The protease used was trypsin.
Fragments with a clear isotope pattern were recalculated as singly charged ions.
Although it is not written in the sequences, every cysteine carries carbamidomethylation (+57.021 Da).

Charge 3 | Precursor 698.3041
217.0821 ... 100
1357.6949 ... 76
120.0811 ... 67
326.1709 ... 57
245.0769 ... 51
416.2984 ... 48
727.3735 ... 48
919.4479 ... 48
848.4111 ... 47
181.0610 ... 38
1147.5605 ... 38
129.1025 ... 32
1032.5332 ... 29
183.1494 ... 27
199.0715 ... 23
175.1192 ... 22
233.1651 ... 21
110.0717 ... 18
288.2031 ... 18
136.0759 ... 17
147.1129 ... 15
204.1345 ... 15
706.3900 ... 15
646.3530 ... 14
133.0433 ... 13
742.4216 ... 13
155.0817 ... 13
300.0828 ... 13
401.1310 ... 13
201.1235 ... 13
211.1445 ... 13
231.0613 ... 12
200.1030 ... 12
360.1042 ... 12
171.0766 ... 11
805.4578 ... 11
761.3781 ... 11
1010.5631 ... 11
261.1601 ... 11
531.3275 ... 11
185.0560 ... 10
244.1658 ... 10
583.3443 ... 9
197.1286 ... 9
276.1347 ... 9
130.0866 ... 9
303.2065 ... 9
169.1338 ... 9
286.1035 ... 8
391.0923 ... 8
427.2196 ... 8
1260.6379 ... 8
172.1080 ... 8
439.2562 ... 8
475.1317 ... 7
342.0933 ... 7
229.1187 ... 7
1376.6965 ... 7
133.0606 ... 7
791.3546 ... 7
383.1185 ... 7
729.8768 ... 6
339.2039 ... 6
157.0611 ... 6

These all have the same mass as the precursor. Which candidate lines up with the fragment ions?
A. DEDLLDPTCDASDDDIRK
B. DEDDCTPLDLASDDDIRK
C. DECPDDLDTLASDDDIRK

Choice B, DEDDCTPLDLASDDDIRK. Matches (b and y ions) = 9 for A, 15 for B and 9 for C.

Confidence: secure, 99%
Fragment annotation:
147.1129  y1
416.2984  y3
531.3275  y4
646.3530  y5
761.3781  y6
848.4111  y7
919.4479  y8
1032.5332  y9
1147.5605  y10
1260.6379  y11
1357.6949  y12
729.8768  y13 2+
245.0769  b2
360.1042  b3
475.1317  b4
129.1025  y1-H2O
130.0866  y1-NH3
342.0933  b3-H2O
217.0821  a2
183.1494  internal PL-CO
201.1235  internal LD-CO
211.1445  internal PL
229.1187  internal LD
231.0613  internal DD
326.1709  internal PLD
391.0923  internal DDC
427.2196  internal TPLD
439.2562  internal PLDL
133.0433  imm. C(cam)